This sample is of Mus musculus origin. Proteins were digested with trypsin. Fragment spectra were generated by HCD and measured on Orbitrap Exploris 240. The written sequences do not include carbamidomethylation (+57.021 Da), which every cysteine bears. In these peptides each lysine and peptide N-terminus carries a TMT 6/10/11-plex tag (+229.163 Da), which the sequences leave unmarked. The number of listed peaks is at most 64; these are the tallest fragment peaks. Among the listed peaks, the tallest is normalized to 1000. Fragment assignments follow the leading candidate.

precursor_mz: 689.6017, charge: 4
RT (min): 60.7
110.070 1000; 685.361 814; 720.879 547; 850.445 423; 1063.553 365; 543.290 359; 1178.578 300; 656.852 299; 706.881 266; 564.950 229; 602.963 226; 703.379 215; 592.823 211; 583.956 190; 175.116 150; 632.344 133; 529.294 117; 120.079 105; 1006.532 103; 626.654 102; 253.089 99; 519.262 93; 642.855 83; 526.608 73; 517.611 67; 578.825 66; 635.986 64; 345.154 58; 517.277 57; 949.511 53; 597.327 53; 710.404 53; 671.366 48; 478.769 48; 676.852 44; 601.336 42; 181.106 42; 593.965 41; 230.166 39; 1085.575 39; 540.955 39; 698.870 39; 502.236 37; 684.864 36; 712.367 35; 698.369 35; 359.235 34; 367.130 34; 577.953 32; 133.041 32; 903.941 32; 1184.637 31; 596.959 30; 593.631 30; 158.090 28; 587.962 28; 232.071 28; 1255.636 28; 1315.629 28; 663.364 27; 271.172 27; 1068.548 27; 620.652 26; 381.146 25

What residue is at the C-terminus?
Residue: arginine (R).

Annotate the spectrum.
175.116,y1
359.235,y3
519.262,y4
632.344,y5
703.379,y6
850.445,y7
949.511,y8
1006.532,y9
1063.553,y10
1178.578,y11
1315.629,y12
478.769,b7^2
1085.575,b8
543.290,b8^2
1184.637,b9
592.823,b9^2
656.852,b10^2
685.361,b11^2
720.879,b12^2
526.608,b13^3
564.950,b14^3
583.956,b15^3
903.941,b16^2
602.963,b16^3
635.986,b17^3
158.090,y1-NH3
271.172,y2-NH3
502.236,y4-NH3
597.327,b4-NH3
710.404,b5-NH3
1068.548,b8-NH3
676.852,b11-NH3^2
712.367,b12-NH3^2
232.071,internal CA
253.089,internal HD
345.154,internal ALC
367.130,internal HDGG
381.146,internal GAHD
110.070,imm(H)
120.079,imm(F)
133.041,imm(C(cam))
230.166,tag ion

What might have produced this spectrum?
  GGNRITQEVQGAHDGGVFALCALR: 99%